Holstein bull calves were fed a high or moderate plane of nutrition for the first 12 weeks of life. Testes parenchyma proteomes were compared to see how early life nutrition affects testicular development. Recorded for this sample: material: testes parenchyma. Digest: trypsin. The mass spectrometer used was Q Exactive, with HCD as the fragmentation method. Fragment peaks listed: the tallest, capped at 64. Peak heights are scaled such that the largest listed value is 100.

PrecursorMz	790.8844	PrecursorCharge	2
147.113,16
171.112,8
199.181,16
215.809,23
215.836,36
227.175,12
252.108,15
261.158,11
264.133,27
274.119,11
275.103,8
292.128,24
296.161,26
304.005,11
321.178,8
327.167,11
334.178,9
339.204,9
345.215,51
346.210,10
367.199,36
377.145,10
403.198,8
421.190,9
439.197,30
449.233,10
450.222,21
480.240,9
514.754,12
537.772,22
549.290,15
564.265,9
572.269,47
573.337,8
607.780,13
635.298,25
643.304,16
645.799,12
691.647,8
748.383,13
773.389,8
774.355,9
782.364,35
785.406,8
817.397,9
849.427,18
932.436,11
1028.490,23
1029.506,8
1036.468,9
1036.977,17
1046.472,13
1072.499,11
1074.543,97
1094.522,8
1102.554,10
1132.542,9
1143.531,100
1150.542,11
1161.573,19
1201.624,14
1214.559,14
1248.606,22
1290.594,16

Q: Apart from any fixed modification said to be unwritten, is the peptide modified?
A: Yes. Reportable: cyclisation to pyroglutamate on the N-terminus.

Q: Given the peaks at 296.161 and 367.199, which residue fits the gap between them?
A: The spacing of 71.038 matches alanine (A), whose residue mass is 71.037.

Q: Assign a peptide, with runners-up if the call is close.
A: {"(pyro)-QLAAADGGEHVVSSEK": "99%"}

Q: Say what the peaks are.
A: 147.113 (y1), 296.161 (b3), 339.204 (a4), 367.199 (b4), 450.222 (y4), 514.754 (y10(2+)), 549.290 (y5), 572.269 (y11(2+)), 607.780 (y12(2+)), 643.304 (y13(2+)), 782.364 (p-NH3(2+)), 785.406 (y7), 1028.490 (y10), 1143.531 (y11), 1214.559 (y12)
Probably mixed in: IGYSSPQTLADQSSK, 2+, precursor 791.39. Ions: 171.112 (b2), 321.178 (y3), 334.178 (b3), 449.233 (y4), 564.265 (y5), 635.298 (y6), 748.383 (y7), 849.427 (y8), 1074.543 (y10), 1161.573 (y11), 1248.606 (y12)